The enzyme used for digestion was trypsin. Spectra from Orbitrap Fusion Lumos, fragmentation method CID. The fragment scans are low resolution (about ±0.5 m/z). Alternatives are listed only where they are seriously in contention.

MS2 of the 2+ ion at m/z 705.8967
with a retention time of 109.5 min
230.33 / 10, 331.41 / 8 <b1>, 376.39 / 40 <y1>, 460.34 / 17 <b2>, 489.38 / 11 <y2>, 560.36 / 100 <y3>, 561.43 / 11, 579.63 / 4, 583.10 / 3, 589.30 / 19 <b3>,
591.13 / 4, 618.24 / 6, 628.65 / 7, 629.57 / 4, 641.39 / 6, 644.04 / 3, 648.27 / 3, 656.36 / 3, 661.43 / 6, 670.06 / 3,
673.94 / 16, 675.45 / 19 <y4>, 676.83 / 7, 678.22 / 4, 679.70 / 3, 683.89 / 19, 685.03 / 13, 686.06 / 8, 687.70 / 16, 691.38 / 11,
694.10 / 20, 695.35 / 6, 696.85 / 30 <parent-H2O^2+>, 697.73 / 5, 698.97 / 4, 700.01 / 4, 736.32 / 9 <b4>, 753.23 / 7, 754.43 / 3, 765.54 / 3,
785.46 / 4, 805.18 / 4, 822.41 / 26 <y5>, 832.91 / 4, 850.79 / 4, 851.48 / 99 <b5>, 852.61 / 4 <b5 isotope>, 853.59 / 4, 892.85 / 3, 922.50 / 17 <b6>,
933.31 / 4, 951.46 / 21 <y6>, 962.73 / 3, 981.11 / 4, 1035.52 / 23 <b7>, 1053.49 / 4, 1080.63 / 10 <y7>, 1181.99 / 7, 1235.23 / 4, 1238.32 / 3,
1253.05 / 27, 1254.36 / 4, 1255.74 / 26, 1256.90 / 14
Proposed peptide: (+229.16)-TEEFDAIK(+229.16), 99%
Calculated monoisotopic mass: 1409.7808 Da
Error: -1.4 ppm
Bond coverage: 7 of 7
Neutral mass: 1409.779 Da
Residues whose order the peaks leave open: none